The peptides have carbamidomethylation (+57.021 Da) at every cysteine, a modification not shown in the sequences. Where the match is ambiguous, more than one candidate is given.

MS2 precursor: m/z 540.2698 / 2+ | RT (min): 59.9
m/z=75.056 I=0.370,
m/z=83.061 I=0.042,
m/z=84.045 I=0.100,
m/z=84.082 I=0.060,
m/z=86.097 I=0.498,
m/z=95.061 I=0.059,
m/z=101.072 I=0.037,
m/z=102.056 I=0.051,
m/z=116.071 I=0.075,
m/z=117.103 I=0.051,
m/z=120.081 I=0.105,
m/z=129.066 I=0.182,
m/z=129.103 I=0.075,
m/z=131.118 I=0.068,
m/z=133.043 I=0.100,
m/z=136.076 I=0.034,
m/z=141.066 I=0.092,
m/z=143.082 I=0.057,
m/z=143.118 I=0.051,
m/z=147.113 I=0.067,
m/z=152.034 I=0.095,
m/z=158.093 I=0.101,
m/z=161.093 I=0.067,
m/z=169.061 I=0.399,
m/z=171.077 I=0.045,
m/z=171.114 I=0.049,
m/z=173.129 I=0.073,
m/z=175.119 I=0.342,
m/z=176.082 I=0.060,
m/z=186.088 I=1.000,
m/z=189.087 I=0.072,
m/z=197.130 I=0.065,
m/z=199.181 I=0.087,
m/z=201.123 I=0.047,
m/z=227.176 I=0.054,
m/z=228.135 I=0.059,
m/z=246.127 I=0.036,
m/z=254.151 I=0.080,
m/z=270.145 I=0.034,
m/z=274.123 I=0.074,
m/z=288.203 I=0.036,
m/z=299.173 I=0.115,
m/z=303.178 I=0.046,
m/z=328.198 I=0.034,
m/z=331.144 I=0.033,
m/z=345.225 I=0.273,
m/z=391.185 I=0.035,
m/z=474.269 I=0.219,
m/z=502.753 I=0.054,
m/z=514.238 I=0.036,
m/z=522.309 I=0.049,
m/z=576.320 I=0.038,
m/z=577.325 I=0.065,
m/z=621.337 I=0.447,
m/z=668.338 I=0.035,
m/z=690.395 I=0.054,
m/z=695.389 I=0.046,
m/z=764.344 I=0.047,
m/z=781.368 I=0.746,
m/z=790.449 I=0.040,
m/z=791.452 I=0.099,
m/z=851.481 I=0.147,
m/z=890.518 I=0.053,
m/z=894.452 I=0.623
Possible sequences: {"GQLCFEGLR": 0.99}
PTMs: only the fixed ones | Intensity explained: 66% | Bond coverage: 7 of 8 | Source protein: Plectin (Plec, Q9QXS1) | Measured neutral mass: 1078.525 Da | Residues whose order the peaks leave open: G1-Q2
Assignments: 186.09 -> b2 | 781.37 -> y6 | 894.45 -> y7 | 86.10 -> imm L/I | 621.34 -> y5 | 169.06 -> b2-NH3 | 175.12 -> y1 | 345.23 -> y3 | 474.27 -> y4 | 299.17 -> b3 | 120.08 -> imm F | 158.09 -> a2 | 84.05 -> imm E-H2O | 133.04 -> imm C(cam) | 274.12 -> internal LC | 502.75 -> y8-H2O++ | 102.06 -> imm E | 143.12 -> internal GL-CO | 171.11 -> internal GL | 764.34 -> y6-NH3 | 101.07 -> imm Q | 246.13 -> internal LC-CO | 288.20 -> y2 | 391.19 -> y6++ | 328.20 -> y3-NH3

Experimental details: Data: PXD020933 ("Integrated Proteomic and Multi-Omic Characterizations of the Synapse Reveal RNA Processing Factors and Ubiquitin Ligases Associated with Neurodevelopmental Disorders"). The study covers Homo sapiens and Mus musculus. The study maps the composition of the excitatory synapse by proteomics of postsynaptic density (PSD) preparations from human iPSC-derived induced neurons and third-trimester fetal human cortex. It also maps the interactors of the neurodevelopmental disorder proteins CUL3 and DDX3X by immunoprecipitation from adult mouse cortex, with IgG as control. Conditions of this sample: material: cortex; genotype: wild type; treatment: immunoprecipitation with anti-CUL3; time: adult; extract: immunoprecipitate. Proteolysis: trypsin. Acquisition: HCD on Q Exactive.